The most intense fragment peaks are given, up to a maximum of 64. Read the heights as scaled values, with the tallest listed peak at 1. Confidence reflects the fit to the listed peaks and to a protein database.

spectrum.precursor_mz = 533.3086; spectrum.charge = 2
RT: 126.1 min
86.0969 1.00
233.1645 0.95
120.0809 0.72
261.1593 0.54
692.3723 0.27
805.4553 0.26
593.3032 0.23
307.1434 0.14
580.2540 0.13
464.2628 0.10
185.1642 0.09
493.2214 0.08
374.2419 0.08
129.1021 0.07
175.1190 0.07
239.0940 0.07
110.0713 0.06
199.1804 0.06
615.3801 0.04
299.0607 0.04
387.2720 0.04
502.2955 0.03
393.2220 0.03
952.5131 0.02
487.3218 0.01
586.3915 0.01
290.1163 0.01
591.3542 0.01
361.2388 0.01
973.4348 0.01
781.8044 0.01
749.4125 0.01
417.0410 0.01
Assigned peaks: 175.12 = y(1), 393.22 = y(3), 464.26 = y(4), 593.30 = y(5), 692.37 = y(6), 805.46 = y(7), 952.51 = y(8), 261.16 = b(2), 374.24 = b(3), 233.16 = a(2), 86.10 = immonium L/I, 120.08 = immonium F
Sequence: LFIVEAFAR
Chance of being right: 99%
Other possibilities: none
Modified residues: none; Molecular formula: C52H80N12O12; Share of listed intensity explained: 82%; Bonds covered: 7 of 8; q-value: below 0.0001; Order not fixed by the main ion series: F7-A8

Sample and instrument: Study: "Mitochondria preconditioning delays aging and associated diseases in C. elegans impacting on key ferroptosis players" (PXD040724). The sample comes from Caenorhabditis elegans. The sample: material: whole worms; extract: tryptic digest of worm lysate. Proteolytic enzyme: trypsin. The instrument in this experiment was Q Exactive.